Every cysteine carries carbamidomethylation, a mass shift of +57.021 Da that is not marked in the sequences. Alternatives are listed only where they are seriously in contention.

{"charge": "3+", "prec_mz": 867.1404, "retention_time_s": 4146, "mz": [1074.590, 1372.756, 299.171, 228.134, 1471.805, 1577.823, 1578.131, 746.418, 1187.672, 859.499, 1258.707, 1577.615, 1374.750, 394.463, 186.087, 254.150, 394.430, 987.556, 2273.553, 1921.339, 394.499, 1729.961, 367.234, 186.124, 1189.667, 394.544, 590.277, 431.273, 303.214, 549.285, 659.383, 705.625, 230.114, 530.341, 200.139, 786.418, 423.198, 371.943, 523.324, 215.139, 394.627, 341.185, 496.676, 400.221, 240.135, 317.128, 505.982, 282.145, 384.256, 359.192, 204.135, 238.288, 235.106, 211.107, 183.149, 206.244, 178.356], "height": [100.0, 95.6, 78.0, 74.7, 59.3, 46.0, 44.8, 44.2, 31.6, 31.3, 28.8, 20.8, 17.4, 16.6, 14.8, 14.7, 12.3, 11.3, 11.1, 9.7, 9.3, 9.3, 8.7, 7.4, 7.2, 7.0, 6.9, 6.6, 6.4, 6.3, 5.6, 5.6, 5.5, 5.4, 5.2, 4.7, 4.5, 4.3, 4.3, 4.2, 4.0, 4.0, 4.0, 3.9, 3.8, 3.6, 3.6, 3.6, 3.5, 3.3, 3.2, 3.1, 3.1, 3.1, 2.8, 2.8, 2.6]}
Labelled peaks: {"303.21": "y_2 +KR", "431.27": "y_3 +Q", "530.34": "y_4 +V", "659.38": "y_5 +E", "746.42": "y_6 +S", "859.50": "y_7 +I", "987.56": "y_8 +Q", "1074.59": "y_9 +S", "1187.67": "y_10 +I", "1258.71": "y_11 +A", "1372.76": "y_12 +N", "228.13": "b_2 +IN", "299.17": "b_3 +A", "211.11": "b_2-NH3", "282.15": "b_3-NH3", "200.14": "a_2", "186.09": "internal NA", "215.14": "internal LT", "230.11": "internal TGA", "400.22": "internal NALT"}
What it could be:
1. INALTGATESGLVNAISQISEVQKR (0.99)
Modified residues: none | Molecular formula: C110H191N33O39 | Theoretical neutral mass: 2598.3977 Da | Error: +0.6 ppm | Source protein: serine--tRNA ligase (G4VIZ9) | Protein positions: 518-542 | Protein's organism: Schistosoma mansoni | Measured neutral mass: 2598.399 Da | Residues the ladder does not order: I1-N2, L4-V13, K24-R25

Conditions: The sample material stems from Schistosoma mansoni. Sample details: material: esophageal fragment; time: adult, 45 days after mouse infection. Protease used: trypsin.